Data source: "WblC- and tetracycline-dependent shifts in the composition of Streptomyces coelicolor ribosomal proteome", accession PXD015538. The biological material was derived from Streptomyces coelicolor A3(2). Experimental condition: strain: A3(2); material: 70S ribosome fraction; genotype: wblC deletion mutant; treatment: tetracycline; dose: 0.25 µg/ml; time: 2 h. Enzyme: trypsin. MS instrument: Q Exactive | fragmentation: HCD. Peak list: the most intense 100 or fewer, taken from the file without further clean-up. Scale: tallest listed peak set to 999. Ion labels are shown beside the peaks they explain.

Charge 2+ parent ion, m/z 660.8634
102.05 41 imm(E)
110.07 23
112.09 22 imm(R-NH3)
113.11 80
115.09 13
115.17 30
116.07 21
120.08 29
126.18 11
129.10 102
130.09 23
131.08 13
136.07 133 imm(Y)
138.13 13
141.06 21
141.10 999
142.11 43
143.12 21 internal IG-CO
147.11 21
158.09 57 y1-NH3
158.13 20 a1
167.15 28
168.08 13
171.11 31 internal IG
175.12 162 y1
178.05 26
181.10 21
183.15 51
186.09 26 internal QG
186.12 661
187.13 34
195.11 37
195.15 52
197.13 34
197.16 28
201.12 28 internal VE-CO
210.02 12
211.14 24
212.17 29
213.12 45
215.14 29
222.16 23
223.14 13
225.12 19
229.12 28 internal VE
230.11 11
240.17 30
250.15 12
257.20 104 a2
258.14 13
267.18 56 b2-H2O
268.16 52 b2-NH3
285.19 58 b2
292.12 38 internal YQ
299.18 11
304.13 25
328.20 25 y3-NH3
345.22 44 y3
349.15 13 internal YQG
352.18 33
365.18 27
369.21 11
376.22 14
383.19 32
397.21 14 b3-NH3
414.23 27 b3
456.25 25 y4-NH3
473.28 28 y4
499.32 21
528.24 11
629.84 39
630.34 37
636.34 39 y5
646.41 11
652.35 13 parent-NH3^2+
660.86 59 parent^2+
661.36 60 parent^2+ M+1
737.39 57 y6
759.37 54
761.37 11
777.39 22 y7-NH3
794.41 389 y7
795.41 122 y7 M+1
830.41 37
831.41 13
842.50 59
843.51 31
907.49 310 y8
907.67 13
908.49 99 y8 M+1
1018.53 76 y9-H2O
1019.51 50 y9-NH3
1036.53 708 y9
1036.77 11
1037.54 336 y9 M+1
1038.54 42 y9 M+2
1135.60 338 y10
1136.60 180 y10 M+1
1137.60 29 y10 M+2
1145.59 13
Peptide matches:
- K(+57.02)VEIGTYQGLR (low)
- (+57.02)-KVEIGTYQGLR (low)
Too few site-determining ions to place the modification firmly.
Organism: Streptomyces coelicolor